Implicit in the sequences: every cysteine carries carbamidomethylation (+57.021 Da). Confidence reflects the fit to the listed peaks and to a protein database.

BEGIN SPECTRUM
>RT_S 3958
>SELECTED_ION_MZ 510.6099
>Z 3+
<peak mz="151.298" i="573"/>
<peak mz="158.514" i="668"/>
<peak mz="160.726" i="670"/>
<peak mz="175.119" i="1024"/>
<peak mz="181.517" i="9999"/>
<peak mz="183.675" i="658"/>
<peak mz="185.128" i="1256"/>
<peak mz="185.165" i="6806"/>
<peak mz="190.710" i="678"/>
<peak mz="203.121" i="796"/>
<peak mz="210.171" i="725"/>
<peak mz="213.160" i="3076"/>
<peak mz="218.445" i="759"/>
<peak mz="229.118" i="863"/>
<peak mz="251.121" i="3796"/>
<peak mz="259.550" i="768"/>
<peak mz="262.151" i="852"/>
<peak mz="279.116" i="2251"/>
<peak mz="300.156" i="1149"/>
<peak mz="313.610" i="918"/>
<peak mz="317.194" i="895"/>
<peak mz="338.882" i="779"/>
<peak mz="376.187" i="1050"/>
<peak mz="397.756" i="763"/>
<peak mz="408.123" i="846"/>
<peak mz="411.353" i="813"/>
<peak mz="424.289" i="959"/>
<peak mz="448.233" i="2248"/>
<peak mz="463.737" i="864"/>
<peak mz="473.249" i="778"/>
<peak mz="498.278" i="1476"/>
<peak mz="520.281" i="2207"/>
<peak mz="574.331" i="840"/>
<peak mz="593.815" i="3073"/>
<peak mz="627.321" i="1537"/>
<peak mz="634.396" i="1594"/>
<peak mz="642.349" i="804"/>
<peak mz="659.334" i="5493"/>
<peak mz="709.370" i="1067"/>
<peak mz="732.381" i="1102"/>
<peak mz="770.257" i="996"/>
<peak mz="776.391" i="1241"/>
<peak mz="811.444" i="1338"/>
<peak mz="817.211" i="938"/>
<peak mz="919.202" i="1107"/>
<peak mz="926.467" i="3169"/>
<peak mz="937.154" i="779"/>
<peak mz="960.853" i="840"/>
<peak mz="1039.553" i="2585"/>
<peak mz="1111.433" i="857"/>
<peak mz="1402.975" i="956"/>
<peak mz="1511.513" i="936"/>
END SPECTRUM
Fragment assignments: 175.12 y1, 185.13 internal AI, 185.17 a2, 213.16 b2, 251.12 internal MF-CO, 262.15 y2, 279.12 internal MF, 376.19 internal FLD, 463.74 y8++, 498.28 y4, 520.28 y9++, 593.82 y10++, 627.32 y5, 659.33 y11++, 811.44 y7, 926.47 y8, 1039.55 y9
Sequence: LVMFLDAIEHVSR (firm)
Precursor mass error: +0.4 ppm; Share of listed intensity explained: 50%; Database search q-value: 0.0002; Source protein: Uncharacterized protein (CHLRE_09g392282v5, A0A2K3DE97); Position in protein: 2444-2456
Likely also present: LDATQLLSDTANLR (3+, m/z 510.94): 229.12 b2, 300.16 b3, 574.33 y5, 642.35 b6, 776.39 y7

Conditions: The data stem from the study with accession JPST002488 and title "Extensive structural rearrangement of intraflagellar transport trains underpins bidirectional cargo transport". Organism: Chlamydomonas reinhardtii. Recorded for this sample: strain: CC-4422 (dhc1b-3, mt+); genotype: dhc1b-3 temperature-sensitive dynein-2 heavy chain mutant; material: cilia; treatment: 34 °C for 10 hours, in situ DSSO cross-linking; medium: Tris-acetate-phosphate (TAP); extract: DSSO cross-linked peptides, size exclusion chromatography fraction; fraction: SEC C4. Peptides were produced with trypsin as the protease. Data acquired on Orbitrap Eclipse.